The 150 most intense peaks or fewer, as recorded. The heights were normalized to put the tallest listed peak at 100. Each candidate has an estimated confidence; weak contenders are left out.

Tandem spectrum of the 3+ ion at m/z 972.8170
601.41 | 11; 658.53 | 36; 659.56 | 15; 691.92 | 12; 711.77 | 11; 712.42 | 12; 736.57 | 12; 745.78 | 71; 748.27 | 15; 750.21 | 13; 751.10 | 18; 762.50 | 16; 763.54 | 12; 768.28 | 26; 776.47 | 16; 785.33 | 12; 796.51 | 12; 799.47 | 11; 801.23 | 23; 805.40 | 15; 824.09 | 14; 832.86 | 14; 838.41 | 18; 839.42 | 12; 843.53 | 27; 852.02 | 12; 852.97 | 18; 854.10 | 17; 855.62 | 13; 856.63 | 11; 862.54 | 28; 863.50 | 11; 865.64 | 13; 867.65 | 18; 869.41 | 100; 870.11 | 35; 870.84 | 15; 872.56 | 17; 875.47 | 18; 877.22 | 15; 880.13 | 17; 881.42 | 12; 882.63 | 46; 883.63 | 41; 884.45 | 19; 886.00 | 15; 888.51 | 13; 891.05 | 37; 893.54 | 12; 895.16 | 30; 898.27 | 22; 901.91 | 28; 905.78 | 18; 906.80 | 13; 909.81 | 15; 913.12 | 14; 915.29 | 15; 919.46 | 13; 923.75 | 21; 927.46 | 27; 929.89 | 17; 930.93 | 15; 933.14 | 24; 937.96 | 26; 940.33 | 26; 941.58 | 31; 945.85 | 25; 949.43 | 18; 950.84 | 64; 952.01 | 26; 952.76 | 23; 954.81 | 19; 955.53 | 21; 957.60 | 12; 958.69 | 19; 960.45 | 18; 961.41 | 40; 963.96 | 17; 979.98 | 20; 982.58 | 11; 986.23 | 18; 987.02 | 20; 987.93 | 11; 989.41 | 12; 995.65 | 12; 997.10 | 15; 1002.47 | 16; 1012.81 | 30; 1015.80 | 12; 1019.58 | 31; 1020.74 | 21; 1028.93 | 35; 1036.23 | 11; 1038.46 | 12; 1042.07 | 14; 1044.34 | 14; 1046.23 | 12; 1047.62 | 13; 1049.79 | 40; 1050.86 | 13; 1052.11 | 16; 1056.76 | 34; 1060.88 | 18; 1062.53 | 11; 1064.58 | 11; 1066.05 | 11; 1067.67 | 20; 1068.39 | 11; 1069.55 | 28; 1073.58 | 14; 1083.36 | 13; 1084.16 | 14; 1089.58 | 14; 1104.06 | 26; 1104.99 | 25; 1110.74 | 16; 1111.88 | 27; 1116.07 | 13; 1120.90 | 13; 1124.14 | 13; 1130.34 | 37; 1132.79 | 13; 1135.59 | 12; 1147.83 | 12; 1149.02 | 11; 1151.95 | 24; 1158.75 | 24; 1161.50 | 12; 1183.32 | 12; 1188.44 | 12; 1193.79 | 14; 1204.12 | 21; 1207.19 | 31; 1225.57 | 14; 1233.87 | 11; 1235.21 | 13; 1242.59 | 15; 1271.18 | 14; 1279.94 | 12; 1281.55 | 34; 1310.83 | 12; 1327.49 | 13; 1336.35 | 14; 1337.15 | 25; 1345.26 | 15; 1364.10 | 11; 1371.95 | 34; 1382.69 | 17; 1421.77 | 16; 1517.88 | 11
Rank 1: QVVSNLQDKYVFITGC(cam)DSGFGNQLAR (confidence 0.95)
Mods: carbamidomethylation on C16
Molecular formula: C127H198N36O41S
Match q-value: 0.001
Protein: Retinol dehydrogenase 16 (LOC100061740, A0A9L0RZ54)
Protein positions: 22-47
Assigned peaks: 1130.34 [b20++]; 658.53 [y6]; 1056.76 [b19++]; 1371.95 [b25++]; 1281.55 [y12]; 862.54 [y8]; 768.28 [b13++]; 1158.75 [b21++ or b10-NH3]; 1382.69 [y13]; 1421.77 [b12]; 1345.26 [y24++]; 805.40 [y7]; 659.56 [y6 13C]; 1336.35 [b24++ or y24-H2O++]; 1279.94 [b23++]; 691.92 [y13++]; 863.50 [y8 13C]; 601.41 [y5]; 1064.58 [y10]

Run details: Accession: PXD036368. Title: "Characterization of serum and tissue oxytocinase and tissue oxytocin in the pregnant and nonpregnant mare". organism=Equus caballus. The digest was prepared with trypsin. MS instrument: Orbitrap Fusion. The fragment scans are low resolution (about ±0.5 m/z).